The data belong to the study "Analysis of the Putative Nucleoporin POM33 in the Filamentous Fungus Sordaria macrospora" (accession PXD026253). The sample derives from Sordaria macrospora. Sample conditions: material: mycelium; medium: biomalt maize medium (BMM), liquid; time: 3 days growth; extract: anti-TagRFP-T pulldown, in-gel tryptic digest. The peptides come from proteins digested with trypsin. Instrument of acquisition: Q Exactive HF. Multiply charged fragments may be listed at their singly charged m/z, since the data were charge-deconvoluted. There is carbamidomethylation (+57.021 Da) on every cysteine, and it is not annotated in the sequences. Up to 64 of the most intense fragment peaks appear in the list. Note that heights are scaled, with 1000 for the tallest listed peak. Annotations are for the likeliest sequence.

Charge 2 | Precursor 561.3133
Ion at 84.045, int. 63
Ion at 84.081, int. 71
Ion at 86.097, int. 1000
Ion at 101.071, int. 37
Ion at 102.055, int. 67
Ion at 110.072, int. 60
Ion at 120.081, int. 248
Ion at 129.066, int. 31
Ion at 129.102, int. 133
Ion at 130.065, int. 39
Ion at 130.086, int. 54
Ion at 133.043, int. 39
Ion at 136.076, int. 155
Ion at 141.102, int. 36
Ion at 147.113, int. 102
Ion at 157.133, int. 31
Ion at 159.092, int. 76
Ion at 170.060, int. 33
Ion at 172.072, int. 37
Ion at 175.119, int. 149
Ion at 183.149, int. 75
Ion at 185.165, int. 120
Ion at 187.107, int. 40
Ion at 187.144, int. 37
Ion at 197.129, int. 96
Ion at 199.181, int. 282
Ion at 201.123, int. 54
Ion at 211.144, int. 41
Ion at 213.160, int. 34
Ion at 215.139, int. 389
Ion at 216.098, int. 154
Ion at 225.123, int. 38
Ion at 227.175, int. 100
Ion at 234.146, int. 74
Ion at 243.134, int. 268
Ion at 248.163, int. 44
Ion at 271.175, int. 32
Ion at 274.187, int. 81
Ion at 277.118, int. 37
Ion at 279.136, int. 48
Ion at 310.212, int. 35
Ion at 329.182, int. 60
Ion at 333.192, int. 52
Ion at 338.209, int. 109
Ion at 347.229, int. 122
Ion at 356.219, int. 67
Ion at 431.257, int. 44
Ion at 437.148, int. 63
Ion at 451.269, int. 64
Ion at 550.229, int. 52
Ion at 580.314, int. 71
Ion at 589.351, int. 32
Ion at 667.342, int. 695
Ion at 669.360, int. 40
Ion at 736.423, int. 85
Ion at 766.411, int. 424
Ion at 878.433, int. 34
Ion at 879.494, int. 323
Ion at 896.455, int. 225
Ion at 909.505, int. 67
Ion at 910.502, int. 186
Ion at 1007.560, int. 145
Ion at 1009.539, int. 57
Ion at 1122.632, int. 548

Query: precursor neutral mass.
Neutral mass: 1120.612 Da; formula: (m/z − 1.00728) × 2.

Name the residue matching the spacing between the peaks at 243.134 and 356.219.
It works out to 113.085, which fits leucine or isoleucine (L/I) (residue mass 113.084).

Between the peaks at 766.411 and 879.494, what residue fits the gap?
Delta = 113.083; match: leucine or isoleucine (L/I) (residue mass 113.084).

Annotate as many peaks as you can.
  175.12 y1
  451.27 y3
  580.31 y4
  667.34 y5
  766.41 y6
  879.49 y7
  243.13 b2
  356.22 b3
  271.18 y2-NH3
  225.12 b2-H2O
  338.21 b3-H2O
  102.06 a1
  215.14 a2
  185.17 int LV-CO
  187.11 int VS
  199.18 int LL-CO
  213.16 int LV
  227.18 int LL
  84.05 E-H2O immonium
  86.10 L/I immonium
  136.08 Y immonium

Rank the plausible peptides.
ELLVSEYLR [0.99]

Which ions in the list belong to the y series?
y1, y3, y4, y5, y6 and y7.

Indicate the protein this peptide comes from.
Uncharacterized protein (SMACR_09701, A0A8S8ZDJ6), residues 110 to 118.